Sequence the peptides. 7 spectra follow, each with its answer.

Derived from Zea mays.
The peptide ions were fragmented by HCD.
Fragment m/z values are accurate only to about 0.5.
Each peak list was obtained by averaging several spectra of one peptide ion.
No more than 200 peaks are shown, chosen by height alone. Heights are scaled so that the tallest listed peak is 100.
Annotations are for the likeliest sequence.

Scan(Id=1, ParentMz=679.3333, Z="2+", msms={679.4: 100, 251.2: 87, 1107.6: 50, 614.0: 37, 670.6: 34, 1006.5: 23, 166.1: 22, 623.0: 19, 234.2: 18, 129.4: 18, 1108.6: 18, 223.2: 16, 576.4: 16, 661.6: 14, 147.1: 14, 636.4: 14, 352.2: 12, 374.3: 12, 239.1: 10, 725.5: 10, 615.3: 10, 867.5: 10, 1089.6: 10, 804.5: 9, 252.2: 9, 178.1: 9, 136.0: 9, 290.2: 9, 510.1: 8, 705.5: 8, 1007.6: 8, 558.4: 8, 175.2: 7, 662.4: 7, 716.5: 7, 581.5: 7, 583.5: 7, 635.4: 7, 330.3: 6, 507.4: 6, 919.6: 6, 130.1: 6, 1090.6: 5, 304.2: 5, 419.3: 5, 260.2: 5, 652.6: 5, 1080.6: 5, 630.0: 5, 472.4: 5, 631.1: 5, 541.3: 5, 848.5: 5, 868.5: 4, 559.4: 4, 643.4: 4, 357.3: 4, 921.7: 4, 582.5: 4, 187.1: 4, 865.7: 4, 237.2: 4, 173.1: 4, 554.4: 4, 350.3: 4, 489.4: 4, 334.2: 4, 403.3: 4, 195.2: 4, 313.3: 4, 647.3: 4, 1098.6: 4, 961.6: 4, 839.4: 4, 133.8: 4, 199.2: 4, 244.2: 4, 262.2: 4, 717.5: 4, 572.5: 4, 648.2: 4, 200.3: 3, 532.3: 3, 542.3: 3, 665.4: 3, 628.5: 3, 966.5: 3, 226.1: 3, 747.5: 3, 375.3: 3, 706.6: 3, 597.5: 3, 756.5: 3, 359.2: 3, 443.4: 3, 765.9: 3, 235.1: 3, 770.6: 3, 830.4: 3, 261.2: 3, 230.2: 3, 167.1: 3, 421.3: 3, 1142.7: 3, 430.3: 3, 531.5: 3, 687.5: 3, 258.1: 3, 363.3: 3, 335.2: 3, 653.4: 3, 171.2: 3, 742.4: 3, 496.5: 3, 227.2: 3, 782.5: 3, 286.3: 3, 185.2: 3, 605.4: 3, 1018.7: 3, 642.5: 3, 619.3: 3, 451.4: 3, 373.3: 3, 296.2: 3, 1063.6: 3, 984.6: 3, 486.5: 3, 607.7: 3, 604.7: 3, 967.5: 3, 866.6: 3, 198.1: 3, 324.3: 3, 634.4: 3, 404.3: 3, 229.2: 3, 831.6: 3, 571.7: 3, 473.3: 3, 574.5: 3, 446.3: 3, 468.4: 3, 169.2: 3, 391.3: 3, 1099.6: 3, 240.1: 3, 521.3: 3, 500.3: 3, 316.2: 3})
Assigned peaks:
| m/z | ion |
|---|---|
| 147.1 | y1 |
| 260.2 | y2 |
| 374.3 | y3 |
| 489.4 | y4 |
| 576.4 | y5 |
| 705.5 | y6 |
| 804.5 | y7 |
| 1006.5 | y9 |
| 1107.6 | y10 |
| 623.0 | y11²⁺ |
| 251.2 | b2 |
| 352.2 | b3 |
| 984.6 | b9 |
| 1098.6 | b10 |
| 130.1 | y1-NH3 |
| 357.3 | y3-NH3 |
| 558.4 | y5-H2O |
| 1089.6 | y10-H2O |
| 614.0 | y11-H2O²⁺ |
| 234.2 | b2-NH3 |
| 334.2 | b3-H2O |
| 421.3 | b4-H2O |
| 635.4 | b6-H2O |
| 966.5 | b9-H2O |
| 223.2 | a2 |
| 324.3 | a3 |
| 670.6 | precursor-H2O²⁺ |
| 375.3 | y3 iso1 |
| 706.6 | y6 iso1 |
| 1007.6 | y9 iso1 |
| 1090.6 | y10-H2O iso1 |
| 1099.6 | b10 iso1 |
| 1108.6 | y10 iso1 |
Ranked matches: {"LHTSDVESDNLK": "99%"}
Calculated mass: 1356.6521 Da
Backbone bonds with an ion: 10 of 11

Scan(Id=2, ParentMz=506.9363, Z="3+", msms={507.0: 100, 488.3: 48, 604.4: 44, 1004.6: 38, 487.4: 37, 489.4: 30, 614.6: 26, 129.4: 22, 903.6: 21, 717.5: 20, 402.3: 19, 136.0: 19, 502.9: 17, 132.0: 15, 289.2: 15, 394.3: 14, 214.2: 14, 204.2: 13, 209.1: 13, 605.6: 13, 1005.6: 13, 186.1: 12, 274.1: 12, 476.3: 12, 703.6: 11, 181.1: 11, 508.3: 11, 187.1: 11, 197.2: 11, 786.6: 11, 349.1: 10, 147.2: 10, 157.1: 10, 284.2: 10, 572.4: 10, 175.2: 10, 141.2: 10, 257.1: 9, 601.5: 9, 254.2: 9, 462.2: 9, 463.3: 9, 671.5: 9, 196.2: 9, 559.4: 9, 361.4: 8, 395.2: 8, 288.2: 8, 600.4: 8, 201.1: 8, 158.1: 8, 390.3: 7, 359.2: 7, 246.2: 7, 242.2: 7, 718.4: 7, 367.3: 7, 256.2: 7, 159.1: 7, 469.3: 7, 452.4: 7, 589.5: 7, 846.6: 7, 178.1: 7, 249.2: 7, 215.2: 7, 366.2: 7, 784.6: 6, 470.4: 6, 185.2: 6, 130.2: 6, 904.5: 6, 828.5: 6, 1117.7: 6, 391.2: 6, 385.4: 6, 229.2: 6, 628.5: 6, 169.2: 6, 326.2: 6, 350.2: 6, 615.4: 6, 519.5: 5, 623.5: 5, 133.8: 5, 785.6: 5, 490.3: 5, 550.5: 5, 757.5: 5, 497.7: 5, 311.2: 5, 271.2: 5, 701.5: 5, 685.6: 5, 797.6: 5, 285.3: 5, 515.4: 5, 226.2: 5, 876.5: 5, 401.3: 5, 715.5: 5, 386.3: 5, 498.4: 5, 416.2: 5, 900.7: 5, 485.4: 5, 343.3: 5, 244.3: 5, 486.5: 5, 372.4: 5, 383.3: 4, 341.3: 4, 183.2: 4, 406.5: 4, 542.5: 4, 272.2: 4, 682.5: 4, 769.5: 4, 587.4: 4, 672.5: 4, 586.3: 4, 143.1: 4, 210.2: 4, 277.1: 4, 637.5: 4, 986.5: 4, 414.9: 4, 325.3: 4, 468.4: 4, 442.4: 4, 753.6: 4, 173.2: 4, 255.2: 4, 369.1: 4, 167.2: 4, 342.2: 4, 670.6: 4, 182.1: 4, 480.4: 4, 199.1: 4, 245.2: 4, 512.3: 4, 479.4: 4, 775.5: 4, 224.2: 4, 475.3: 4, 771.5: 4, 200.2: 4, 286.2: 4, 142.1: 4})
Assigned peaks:
| m/z | ion |
|---|---|
| 147.2 | y1 |
| 489.4 | y4 |
| 604.4 | y5 |
| 717.5 | y6 |
| 359.2 | y6²⁺ |
| 846.6 | y7 |
| 903.6 | y8 |
| 452.4 | y8²⁺ |
| 1004.6 | y9 |
| 502.9 | y9²⁺ |
| 1117.7 | y10 |
| 623.5 | y11²⁺ |
| 703.6 | y12²⁺ |
| 274.1 | b2 |
| 614.6 | y11-H2O²⁺ |
| 256.2 | b2-H2O |
| 246.2 | a2 |
| 487.4 | a4 |
| 402.3 | b3 or y3 |
| 559.4 | y10²⁺ or b10²⁺ |
| 490.3 | y4 iso1 |
| 605.6 | y5 iso1 |
| 718.4 | y6 iso1 |
| 904.5 | y8 iso1 |
| 1005.6 | y9 iso1 |
Ranked matches: {"LC(+57.02)QITGEIDSVRK": "99%"}
Calculated mass: 1517.7872 Da
Backbone bonds with an ion: 10 of 12

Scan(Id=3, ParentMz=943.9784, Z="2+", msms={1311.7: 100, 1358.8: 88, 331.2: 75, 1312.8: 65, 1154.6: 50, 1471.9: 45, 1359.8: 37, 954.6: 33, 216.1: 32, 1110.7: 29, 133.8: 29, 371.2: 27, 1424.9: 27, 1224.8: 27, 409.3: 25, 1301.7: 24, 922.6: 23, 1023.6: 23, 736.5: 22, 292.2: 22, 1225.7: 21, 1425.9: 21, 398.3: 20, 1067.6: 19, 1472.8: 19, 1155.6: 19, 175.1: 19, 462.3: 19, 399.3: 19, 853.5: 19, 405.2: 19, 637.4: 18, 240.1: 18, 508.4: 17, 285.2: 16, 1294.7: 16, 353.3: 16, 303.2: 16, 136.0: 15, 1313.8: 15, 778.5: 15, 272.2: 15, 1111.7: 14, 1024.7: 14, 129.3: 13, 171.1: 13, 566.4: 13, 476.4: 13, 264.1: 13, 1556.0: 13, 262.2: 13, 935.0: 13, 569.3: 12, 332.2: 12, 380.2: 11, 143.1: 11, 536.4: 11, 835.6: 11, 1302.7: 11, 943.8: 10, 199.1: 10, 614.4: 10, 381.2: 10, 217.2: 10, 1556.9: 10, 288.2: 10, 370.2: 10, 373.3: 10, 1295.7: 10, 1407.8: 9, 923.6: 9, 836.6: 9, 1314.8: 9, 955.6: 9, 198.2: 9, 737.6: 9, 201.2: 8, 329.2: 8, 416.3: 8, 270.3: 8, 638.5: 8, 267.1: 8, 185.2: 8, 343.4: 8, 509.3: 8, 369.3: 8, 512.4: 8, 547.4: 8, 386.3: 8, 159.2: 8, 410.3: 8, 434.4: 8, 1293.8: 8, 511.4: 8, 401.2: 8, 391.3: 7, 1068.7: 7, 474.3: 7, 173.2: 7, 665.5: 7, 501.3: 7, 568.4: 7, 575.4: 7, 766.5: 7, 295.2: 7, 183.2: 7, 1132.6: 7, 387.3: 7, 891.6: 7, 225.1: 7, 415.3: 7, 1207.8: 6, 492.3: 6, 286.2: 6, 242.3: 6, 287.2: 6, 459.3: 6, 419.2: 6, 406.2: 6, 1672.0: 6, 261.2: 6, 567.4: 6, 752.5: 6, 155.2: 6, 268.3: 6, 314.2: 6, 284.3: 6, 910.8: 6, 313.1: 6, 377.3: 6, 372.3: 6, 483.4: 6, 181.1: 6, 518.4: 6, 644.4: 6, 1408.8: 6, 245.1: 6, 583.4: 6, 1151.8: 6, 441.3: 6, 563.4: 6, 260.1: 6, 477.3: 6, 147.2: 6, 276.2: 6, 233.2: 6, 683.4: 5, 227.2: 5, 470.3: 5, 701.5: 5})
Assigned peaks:
| m/z | ion |
|---|---|
| 175.1 | y1 |
| 272.2 | y2 |
| 373.3 | y3 |
| 536.4 | y4 |
| 665.5 | y5 |
| 766.5 | y6 |
| 853.5 | y7 |
| 954.6 | y8 |
| 1067.6 | y9 |
| 1154.6 | y10 |
| 1301.7 | y11 |
| 1358.8 | y12 |
| 1471.9 | y13 |
| 736.5 | y13²⁺ |
| 1672.0 | y15 |
| 216.1 | b2 |
| 303.2 | b3 |
| 416.3 | b4 |
| 518.4 | y4-H2O |
| 198.2 | b2-H2O |
| 199.1 | b2-NH3 |
| 285.2 | b3-H2O |
| 398.3 | b4-H2O |
| 511.4 | b5-H2O |
| 512.4 | b5-NH3 |
| 568.4 | b6-H2O |
| 569.3 | b6-NH3 |
| 501.3 | a5 |
| 935.0 | precursor-H2O²⁺ |
| 955.6 | y8 iso1 |
| 1068.7 | y9 iso1 |
| 1155.6 | y10 iso1 |
| 1302.7 | y11 iso1 |
| 1359.8 | y12 iso1 |
| 1472.8 | y13 iso1 |
Ranked matches: {"QSSILGFSLTSTEYTPR": "99%"}
Calculated mass: 1885.9422 Da
Backbone bonds with an ion: 15 of 16

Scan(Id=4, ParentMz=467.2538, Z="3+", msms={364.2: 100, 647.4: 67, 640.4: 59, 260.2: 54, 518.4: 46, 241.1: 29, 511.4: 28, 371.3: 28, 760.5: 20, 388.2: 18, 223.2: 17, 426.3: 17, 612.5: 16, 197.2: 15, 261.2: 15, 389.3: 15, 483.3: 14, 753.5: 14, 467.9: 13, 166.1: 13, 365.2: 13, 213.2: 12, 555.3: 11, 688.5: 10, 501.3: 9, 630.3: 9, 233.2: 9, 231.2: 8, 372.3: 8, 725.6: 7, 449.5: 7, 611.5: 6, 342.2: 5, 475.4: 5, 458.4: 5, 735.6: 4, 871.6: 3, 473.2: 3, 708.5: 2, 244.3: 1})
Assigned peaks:
| m/z | ion |
|---|---|
| 260.2 | y2 |
| 389.3 | y3 |
| 518.4 | y4 |
| 647.4 | y5 |
| 760.5 | y6 |
| 364.2 | b3 |
| 511.4 | b4 |
| 640.4 | b5 |
| 753.5 | b6 |
| 371.3 | y3-H2O |
| 501.3 | y4-NH3 |
| 630.3 | y5-NH3 |
| 871.6 | y7-H2O |
| 233.2 | b2-H2O |
| 735.6 | b6-H2O |
| 223.2 | a2 |
| 483.3 | a4 |
| 365.2 | b3 iso1 |
Ranked matches: {"LHLFELEEELK": "99%"}
Calculated mass: 1398.7395 Da
Backbone bonds with an ion: 7 of 10

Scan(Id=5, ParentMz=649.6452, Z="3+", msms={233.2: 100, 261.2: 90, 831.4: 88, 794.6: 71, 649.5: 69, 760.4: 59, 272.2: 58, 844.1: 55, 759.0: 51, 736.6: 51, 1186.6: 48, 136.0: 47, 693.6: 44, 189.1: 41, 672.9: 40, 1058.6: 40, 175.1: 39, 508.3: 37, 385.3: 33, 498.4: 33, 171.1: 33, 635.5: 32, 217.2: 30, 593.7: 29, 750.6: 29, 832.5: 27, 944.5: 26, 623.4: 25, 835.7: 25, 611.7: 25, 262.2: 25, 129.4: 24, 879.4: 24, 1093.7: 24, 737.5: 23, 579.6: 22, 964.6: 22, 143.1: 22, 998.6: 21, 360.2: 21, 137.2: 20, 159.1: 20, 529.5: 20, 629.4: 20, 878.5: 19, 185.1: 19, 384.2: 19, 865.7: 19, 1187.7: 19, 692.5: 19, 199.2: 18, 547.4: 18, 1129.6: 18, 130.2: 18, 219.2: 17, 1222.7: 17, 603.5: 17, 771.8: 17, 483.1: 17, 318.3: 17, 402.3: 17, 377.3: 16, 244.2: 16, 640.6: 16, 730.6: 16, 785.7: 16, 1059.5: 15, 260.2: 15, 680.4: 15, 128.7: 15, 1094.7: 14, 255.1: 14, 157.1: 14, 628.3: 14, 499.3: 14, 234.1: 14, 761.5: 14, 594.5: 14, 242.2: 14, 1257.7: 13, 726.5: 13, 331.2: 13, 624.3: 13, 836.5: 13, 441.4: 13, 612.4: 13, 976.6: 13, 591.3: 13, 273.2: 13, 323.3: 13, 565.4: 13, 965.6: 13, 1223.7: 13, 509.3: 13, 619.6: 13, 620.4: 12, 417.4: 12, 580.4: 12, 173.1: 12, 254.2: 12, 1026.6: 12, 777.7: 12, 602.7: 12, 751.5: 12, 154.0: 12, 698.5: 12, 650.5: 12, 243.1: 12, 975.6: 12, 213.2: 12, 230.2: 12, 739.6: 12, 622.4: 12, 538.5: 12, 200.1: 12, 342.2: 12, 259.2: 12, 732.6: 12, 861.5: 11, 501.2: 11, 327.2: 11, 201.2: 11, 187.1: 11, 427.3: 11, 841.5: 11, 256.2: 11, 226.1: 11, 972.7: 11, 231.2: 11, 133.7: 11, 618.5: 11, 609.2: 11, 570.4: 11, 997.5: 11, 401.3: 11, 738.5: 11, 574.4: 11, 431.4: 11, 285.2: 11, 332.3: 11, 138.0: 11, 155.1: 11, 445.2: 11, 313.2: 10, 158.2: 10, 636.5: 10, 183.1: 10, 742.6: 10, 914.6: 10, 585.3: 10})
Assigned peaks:
| m/z | ion |
|---|---|
| 175.1 | y1 |
| 377.3 | y3 |
| 508.3 | y4 |
| 623.4 | y5 |
| 760.4 | y6 |
| 831.4 | y7 |
| 944.5 | y8 |
| 1058.6 | y9 |
| 1129.6 | y10 |
| 565.4 | y10²⁺ |
| 1186.6 | y11 |
| 1257.7 | y12 |
| 629.4 | y12²⁺ |
| 672.9 | y13²⁺ |
| 730.6 | y14²⁺ |
| 759.0 | y15²⁺ |
| 794.6 | y16²⁺ |
| 844.1 | y17²⁺ |
| 261.2 | b2 |
| 431.4 | b4 |
| 603.5 | b6 |
| 342.2 | b3-H2O |
| 233.2 | a2 |
| 509.3 | y4 iso1 |
| 624.3 | y5 iso1 |
| 832.5 | y7 iso1 |
| 1059.5 | y9 iso1 |
Ranked matches: {"LFVAGDSAGANIAHDMAMR": "99%"}
Calculated mass: 1945.9139 Da
Backbone bonds with an ion: 16 of 18

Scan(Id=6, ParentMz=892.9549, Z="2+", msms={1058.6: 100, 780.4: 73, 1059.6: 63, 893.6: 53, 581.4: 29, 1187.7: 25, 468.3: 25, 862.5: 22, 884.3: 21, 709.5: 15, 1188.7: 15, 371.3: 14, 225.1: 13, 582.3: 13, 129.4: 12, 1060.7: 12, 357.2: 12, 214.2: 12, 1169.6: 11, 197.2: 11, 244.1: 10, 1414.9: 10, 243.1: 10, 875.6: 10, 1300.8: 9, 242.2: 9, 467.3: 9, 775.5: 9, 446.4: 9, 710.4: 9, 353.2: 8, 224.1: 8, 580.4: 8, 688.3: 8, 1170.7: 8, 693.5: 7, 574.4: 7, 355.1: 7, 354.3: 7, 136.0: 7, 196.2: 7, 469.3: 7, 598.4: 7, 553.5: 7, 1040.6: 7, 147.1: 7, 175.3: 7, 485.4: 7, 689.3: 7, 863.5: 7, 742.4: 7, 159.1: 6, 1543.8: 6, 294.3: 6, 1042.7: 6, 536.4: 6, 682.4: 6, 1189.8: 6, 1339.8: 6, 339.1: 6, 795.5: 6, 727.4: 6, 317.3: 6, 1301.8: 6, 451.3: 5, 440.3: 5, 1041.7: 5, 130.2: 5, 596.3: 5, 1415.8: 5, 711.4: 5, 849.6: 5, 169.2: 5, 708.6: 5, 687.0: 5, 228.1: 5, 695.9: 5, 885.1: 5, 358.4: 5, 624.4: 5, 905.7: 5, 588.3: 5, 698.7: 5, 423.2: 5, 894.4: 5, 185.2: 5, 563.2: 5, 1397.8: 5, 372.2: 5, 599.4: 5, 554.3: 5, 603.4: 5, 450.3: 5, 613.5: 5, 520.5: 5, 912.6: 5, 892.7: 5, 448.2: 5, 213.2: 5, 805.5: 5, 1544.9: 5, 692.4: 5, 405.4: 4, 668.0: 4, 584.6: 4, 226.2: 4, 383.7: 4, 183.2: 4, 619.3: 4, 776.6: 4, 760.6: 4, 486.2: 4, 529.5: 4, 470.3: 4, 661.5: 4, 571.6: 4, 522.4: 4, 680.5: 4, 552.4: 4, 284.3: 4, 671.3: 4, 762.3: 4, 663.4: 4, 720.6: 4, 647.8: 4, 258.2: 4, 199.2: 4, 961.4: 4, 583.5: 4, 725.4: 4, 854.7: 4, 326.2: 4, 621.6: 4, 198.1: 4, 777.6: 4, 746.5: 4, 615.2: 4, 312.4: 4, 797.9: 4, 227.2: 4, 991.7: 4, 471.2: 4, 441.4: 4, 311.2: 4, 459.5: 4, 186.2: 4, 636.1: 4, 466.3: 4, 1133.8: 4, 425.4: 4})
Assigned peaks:
| m/z | ion |
|---|---|
| 147.1 | y1 |
| 317.3 | y3 |
| 446.4 | y4 |
| 574.4 | y5 |
| 688.3 | y6 |
| 775.5 | y7 |
| 862.5 | y8 |
| 1058.6 | y10 |
| 1187.7 | y11 |
| 1300.8 | y12 |
| 1414.9 | y13 |
| 1543.8 | y14 |
| 242.2 | b2 |
| 371.3 | b3 |
| 485.4 | b4 |
| 598.4 | b5 |
| 727.4 | b6 |
| 1339.8 | b12 |
| 1040.6 | y10-H2O |
| 1169.6 | y11-H2O |
| 224.1 | b2-H2O |
| 225.1 | b2-NH3 |
| 353.2 | b3-H2O |
| 467.3 | b4-H2O |
| 468.3 | b4-NH3 |
| 580.4 | b5-H2O |
| 581.4 | b5-NH3 |
| 709.5 | b6-H2O |
| 214.2 | a2 |
| 884.3 | precursor-H2O²⁺ |
| 372.2 | b3 iso1 |
| 469.3 | b4-NH3 iso1 |
| 582.3 | b5-NH3 iso1 |
| 776.6 | y7 iso1 |
| 863.5 | y8 iso1 |
| 1059.6 | y10 iso1 |
| 1188.7 | y11 iso1 |
| 1301.8 | y12 iso1 |
| 1415.8 | y13 iso1 |
| 1544.9 | y14 iso1 |
Ranked matches: {"QLENLEPVSSNQEGLK": "99%"}
Calculated mass: 1783.8952 Da
Backbone bonds with an ion: 12 of 15

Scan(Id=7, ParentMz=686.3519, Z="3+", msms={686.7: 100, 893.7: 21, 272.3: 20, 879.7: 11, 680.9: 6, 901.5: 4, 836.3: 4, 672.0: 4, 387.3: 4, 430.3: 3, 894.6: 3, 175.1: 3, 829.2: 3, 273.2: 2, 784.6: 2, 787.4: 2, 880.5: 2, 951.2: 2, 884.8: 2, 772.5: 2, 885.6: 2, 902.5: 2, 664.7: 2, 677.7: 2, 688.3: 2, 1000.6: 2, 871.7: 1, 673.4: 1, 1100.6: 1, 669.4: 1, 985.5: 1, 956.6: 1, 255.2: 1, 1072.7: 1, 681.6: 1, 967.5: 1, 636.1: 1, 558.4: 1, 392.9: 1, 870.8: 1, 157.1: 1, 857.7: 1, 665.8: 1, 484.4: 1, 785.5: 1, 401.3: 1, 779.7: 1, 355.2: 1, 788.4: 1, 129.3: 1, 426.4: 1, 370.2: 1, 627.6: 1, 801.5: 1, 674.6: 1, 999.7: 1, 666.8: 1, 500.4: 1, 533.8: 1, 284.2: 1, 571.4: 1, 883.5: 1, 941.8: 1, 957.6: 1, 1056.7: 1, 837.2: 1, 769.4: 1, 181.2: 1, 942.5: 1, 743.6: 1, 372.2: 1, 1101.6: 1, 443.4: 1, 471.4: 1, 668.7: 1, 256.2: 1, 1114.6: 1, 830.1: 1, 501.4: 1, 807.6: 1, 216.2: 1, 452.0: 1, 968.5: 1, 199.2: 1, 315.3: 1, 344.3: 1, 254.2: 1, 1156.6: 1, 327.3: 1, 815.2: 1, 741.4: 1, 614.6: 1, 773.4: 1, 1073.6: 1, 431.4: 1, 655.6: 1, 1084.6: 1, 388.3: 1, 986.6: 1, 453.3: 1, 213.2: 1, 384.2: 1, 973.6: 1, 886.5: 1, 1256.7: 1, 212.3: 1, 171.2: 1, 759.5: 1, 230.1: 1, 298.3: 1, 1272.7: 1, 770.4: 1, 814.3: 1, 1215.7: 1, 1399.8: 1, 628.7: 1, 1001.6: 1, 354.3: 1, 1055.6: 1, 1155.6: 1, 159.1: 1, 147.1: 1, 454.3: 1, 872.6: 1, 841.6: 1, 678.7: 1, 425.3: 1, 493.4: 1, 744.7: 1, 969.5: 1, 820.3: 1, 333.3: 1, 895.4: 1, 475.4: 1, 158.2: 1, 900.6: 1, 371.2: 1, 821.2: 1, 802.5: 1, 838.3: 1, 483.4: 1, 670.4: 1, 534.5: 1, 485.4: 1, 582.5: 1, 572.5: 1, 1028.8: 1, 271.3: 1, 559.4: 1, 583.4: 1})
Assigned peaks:
| m/z | ion |
|---|---|
| 175.1 | y1 |
| 401.3 | y3 |
| 801.5 | y6 |
| 902.5 | y7 |
| 973.6 | y8 |
| 1072.7 | y9 |
| 836.3 | y15²⁺ |
| 951.2 | y17²⁺ |
| 387.3 | b3 |
| 500.4 | b4 |
| 571.4 | b5 |
| 787.4 | b7 |
| 985.5 | b9 |
| 1084.6 | b10 |
| 1155.6 | b11 |
| 1256.7 | b12 |
| 829.2 | b15²⁺ |
| 384.2 | y3-NH3 |
| 784.6 | y6-NH3 |
| 956.6 | y8-NH3 |
| 370.2 | b3-NH3 |
| 769.4 | b7-H2O |
| 272.3 | y2 or b2 |
| 893.7 | y16²⁺ or b16²⁺ |
| 388.3 | b3 iso1 |
| 572.5 | b5 iso1 |
| 785.5 | y6-NH3 iso1 |
| 788.4 | b7 iso1 |
| 802.5 | y6 iso1 |
| 957.6 | y8-NH3 iso1 |
| 986.6 | b9 iso1 |
| 1073.6 | y9 iso1 |
Ranked matches: {"RDDIADTPTVATPFREPR": "99%"}
Calculated mass: 2056.0338 Da
Backbone bonds with an ion: 11 of 17